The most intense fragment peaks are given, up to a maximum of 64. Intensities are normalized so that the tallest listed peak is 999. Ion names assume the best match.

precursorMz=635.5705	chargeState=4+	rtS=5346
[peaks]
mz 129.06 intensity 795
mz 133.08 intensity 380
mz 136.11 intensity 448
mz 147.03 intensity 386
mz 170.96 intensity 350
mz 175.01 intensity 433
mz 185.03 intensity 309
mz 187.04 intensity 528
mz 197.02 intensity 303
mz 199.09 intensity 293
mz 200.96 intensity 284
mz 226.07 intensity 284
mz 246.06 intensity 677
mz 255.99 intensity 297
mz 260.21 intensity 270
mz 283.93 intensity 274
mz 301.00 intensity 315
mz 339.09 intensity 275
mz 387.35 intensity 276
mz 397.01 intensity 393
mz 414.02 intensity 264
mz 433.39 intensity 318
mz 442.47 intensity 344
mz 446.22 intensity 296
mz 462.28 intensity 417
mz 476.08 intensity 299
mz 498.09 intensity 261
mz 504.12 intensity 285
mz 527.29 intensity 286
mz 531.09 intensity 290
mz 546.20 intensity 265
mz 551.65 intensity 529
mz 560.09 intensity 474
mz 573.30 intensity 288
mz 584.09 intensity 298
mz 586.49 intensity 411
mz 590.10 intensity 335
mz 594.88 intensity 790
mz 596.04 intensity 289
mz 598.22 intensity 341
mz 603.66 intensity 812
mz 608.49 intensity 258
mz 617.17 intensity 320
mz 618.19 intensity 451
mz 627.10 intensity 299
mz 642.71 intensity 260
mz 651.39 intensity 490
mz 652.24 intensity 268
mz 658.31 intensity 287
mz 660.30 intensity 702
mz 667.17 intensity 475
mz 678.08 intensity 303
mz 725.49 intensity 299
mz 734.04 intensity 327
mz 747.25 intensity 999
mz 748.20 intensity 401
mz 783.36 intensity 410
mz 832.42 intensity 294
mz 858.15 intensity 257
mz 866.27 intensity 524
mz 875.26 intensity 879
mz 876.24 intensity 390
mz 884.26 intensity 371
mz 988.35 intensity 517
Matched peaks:
- y1 +R, 175.01
- y2 +A, 246.06
- y5 +IGD, 531.09
- y7 +SE, 747.25
- y8 +Q, 875.26
- y12++, 667.17
- b3 +KN[+0.9840]G, 301.00
- b9++, 462.28
- b12++ +PVS, 603.66
- b14++ +IM[+15.9949], 734.04
- b15++ +V, 783.36
- y12-H2O++, 658.31
- b2-H2O, 226.07
- y6 or b13++, 660.30
- y7 13C, 748.20
- y8 13C, 876.24
Best match: KN[+0.9840]GNHVANSPVSIM[+15.9949]VVQSEIGDAR
Match confidence: fair, 65%
Alternative assignments: KNGN[+0.9840]HVANSPVSIM[+15.9949]VVQSEIGDAR, speculative, 15%; KNGNHVAN[+0.9840]SPVSIM[+15.9949]VVQSEIGDAR, speculative, 15%
Protein: Filamin-B (FLNB, O75369)
Protein positions: 1980-2003
Neutral mass: 2538.253 Da

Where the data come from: Sample species: Homo sapiens. Experimental condition: run type: fraction series; material: subcutaneous adipose tissue; fraction: gel slice 1. Peptides were produced with trypsin as the protease. Instrument of acquisition: Orbitrap Fusion Lumos. Fragment m/z values are accurate only to about 0.5.